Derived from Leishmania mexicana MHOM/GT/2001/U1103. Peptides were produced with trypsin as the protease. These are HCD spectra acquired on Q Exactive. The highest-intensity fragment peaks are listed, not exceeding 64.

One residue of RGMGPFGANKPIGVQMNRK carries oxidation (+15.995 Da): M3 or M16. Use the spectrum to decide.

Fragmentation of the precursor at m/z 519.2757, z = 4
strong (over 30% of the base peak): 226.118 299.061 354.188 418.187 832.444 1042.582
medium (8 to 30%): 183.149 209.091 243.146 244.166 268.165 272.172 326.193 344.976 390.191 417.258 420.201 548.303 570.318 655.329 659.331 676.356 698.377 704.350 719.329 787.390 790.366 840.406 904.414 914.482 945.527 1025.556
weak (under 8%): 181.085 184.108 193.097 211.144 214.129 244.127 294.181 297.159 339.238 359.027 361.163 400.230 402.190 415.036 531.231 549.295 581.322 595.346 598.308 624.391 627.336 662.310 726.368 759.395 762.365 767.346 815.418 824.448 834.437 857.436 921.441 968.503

ion(s): b4 at 418.187, y7 at 832.444 and y9 at 1042.582 | fits: M3 | does not fit: M16. The modification is assigned to M3: RGM(ox)GPFGANKPIGVQMNRK.

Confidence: high
Assigned peaks:
418.187 → b4
1042.582 → y9
832.444 → y7
354.188 → b4-CH4SO
676.356 → y5
548.303 → y4
183.149 → int(PI-CO)
390.191 → a4
1025.556 → y9-NH3
659.331 → y5-NH3
719.329 → b7
655.329 → b7-CH4SO
945.527 → y8
417.258 → y3
243.146 → int(NK)
268.165 → int(PIG)
904.414 → b9
790.366 → b8
698.377 → y13-NH3++
840.406 → b9-CH4SO
815.418 → y7-NH3
211.144 → int(PI)
726.368 → b8-CH4SO
181.085 → b3++
662.310 → b6
361.163 → b3
339.238 → int(KPI)
214.129 → b2
402.190 → int(MNR)
400.230 → y3-NH3
968.503 → b10-CH4SO
598.308 → b6-CH4SO